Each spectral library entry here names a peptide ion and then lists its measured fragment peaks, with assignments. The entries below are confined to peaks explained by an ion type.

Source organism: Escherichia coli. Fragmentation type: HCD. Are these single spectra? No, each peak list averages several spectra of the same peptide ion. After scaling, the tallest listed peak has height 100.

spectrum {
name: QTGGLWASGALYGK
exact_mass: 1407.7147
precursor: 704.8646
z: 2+
129.103 (84%) [y1-H2O]
130.087 (40%) [y1-NH3]
136.076 (100%) [immonium Y]
147.113 (63%) [y1]
159.092 (52%) [immonium W]
185.129 (21%) [int. AL]
186.124 (26%) [y2-H2O]
202.120 (17%) [a2]
204.135 (100%) [y2]
212.104 (35%) [b2-H2O]
213.087 (29%) [b2-NH3]
230.114 (30%) [b2]
270.108 (22%) [b3-NH3]
287.135 (14%) [b3]
326.144 (16%) [b4-H2O]
327.129 (78%) [b4-NH3]
344.155 (12%) [b4]
367.197 (89%) [y3]
439.234 (19%) [b5-H2O]
440.215 (28%) [b5-NH3]
480.283 (35%) [y4]
608.342 (28%) [y6]
626.296 (40%) [b6-NH3]
695.372 (65%) [y7]
695.859 (47%) [precursor-H2O(2+)]
696.362 (53%) [precursor-H2O(2+) M+1]
697.339 (16%) [b7-NH3]
766.412 (93%) [y8]
911.438 (31%) [b10-H2O]
952.491 (72%) [y9]
1024.519 (30%) [b11-H2O]
1179.611 (28%) [y12]
}
Estimated confidence: 99%

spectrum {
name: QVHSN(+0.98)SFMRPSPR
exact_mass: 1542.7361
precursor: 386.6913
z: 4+
110.071 (72%) [immonium H]
112.087 (10%) [immonium R-NH3]
120.081 (60%) [immonium F]
175.119 (41%) [y1]
217.611 (8%) [b4-H2O(2+)]
225.098 (7%) [int. HS]
228.134 (8%) [b2]
255.147 (12%) [y2-NH3]
272.171 (8%) [y2]
275.124 (12%) [b5-H2O(2+)]
306.682 (9%) [y5(2+)]
347.182 (8%) [b3-H2O]
348.165 (28%) [b3-NH3]
372.202 (86%) [y6(2+)]
435.199 (11%) [b4-NH3]
439.543 (17%) [y11(3+)]
445.736 (70%) [y7(2+)]
452.222 (8%) [b4]
456.256 (37%) [y4]
480.251 (25%) [y8-H2O(2+)]
489.252 (100%) [y8(2+)]
546.766 (23%) [y9(2+)]
550.224 (10%) [b5-NH3]
590.281 (38%) [y10(2+)]
726.371 (8%) [y6-NH3]
}
Estimated confidence: 99%

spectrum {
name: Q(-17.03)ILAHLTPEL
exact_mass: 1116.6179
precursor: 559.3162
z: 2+
84.045 (4%) [a1]
86.097 (100%) [immonium L/I]
102.056 (4%) [immonium E]
110.072 (18%) [immonium H]
132.102 (40%) [y1]
171.113 (2%) [int. TP-CO]
187.145 (2%) [int. LT-CO]
197.129 (7%) [a2]
199.108 (14%) [int. TP]
215.140 (6%) [int. LT]
227.103 (29%) [int. PE]
243.134 (10%) [y2-H2O]
251.151 (4%) [int. HL]
334.187 (2%) [int. HLT-H2O]
338.209 (4%) [b3]
340.187 (7%) [y3-H2O]
352.198 (4%) [int. HLT]
358.198 (23%) [y3]
371.717 (2%) [b7-H2O(2+)]
380.722 (3%) [b7(2+)]
423.235 (2%) [int. AHLT]
518.310 (12%) [a5]
546.305 (31%) [b5]
631.394 (4%) [a6]
659.389 (20%) [b6]
732.436 (2%) [a7]
742.425 (19%) [b7-H2O]
760.436 (28%) [b7]
958.535 (2%) [a9]
986.531 (8%) [b9]
}
Estimated confidence: 99%

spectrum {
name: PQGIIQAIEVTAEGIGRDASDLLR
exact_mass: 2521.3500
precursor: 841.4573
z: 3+
175.119 (18%) [y1]
186.087 (6%) [int. QG]
198.124 (14%) [a2]
226.119 (56%) [b2]
242.150 (7%) [int. IQ]
283.141 (50%) [b3]
299.171 (8%) [int. QGI]
368.230 (35%) [a4]
379.198 (4%) [b4-NH3]
396.225 (43%) [b4]
397.222 (8%) [b4 M+1]
401.287 (31%) [y3]
481.313 (7%) [a5]
492.285 (5%) [b5-NH3]
509.308 (13%) [b5]
586.821 (13%) [y11(2+)]
637.361 (7%) [b6]
674.383 (15%) [y6]
708.399 (7%) [b7]
737.389 (8%) [y14(2+)]
786.925 (13%) [y15(2+)]
835.784 (14%) [precursor-NH3(3+)]
851.443 (23%) [y16(2+)]
907.984 (39%) [y17(2+)]
915.994 (7%) [b18-H2O(2+)]
943.505 (55%) [y18(2+)]
985.520 (4%) [y9-NH3]
998.526 (8%) [y19-H2O(2+)]
999.022 (24%) [y19-NH3(2+)]
1007.534 (62%) [y19(2+)]
1061.537 (4%) [b21(2+)]
1064.074 (93%) [y20(2+)]
1140.602 (7%) [y22-NH3(2+)]
1149.136 (100%) [y22(2+)]
1155.603 (4%) [y11-NH3]
1213.171 (10%) [y23(2+)]
1213.660 (17%) [y23(2+) M+1]
}
Estimated confidence: 99%